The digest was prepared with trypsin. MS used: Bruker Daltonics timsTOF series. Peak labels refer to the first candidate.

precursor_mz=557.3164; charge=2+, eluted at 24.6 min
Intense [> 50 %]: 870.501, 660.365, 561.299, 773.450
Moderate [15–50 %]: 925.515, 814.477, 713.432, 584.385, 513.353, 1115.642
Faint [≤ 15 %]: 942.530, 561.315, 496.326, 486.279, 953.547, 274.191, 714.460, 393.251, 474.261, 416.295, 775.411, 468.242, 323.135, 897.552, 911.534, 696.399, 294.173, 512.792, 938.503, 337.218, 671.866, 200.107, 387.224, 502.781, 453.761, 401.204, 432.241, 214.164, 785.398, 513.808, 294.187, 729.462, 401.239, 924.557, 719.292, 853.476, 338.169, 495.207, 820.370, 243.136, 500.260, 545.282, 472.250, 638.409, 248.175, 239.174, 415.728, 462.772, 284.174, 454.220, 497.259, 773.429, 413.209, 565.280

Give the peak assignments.
- 274.191: y2+
- 474.261: y4+
- 561.299: y5+
- 660.365: y6+
- 773.450: y7+
- 387.224: y7++
- 870.501: y8+
- 486.279: y9++
- 853.476: y8-NH3+
- 953.547: y9-H2O+
- 512.792: y10-H2O++

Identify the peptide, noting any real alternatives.
AATPLVSAEVR
Reliability: 0.99